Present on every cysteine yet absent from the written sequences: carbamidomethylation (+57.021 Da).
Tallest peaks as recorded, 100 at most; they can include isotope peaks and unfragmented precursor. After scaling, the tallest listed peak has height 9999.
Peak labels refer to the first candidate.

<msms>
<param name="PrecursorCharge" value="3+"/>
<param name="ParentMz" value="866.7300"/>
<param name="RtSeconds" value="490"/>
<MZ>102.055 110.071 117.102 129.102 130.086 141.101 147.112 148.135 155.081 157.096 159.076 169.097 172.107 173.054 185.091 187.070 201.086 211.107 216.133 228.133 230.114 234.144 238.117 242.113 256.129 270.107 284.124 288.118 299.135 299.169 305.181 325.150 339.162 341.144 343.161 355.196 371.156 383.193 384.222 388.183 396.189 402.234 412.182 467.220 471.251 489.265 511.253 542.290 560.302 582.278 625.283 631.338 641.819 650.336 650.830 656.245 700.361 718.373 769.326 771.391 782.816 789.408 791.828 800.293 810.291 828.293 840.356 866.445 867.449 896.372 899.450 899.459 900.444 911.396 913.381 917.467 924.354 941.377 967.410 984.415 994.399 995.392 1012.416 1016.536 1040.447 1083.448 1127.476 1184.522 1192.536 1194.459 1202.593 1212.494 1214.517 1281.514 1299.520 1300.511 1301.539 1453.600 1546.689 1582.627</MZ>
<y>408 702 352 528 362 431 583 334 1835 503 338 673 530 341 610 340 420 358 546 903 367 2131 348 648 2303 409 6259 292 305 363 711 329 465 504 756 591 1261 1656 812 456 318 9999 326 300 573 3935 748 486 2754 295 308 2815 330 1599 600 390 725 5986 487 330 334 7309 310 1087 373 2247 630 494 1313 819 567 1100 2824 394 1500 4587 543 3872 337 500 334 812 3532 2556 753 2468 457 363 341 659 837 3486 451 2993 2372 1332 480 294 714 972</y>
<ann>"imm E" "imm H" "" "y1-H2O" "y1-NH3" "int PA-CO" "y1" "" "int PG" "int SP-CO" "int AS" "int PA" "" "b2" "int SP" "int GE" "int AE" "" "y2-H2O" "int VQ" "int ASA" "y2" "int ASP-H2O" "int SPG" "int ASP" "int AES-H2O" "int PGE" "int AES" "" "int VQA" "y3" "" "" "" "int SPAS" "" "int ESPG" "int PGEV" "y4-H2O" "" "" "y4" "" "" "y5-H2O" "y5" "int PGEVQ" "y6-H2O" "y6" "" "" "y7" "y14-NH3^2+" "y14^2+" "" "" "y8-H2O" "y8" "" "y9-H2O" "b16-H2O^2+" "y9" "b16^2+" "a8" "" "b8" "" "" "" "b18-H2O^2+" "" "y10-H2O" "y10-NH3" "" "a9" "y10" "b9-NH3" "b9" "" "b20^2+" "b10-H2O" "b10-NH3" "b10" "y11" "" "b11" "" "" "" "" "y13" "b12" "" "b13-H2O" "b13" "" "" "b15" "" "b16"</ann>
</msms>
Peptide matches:
1. GDGSEMNHLAAESPGEVQASAASPASK: secure
Modifications: none
Elemental formula: C105H168N32O43S
Error: +0.7 ppm
Explained intensity: 86%
Backbone bonds with an ion: 20 of 26
Observed mass: 2597.168 Da
Residues the ladder does not order: G1-D2, G3-H8

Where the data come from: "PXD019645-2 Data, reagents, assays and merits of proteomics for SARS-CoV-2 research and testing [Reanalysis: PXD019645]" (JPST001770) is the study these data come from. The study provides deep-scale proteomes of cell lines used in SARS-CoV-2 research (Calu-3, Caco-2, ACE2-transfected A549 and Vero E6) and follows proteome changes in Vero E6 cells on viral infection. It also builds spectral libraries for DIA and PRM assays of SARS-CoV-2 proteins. Cell line proteomes, deep-scale with peptide fractionation; LC-MS/MS on an Orbitrap Fusion Lumos; reanalysed with MaxQuant. The sample was digested using trypsin. Spectrometer: Orbitrap Fusion Lumos.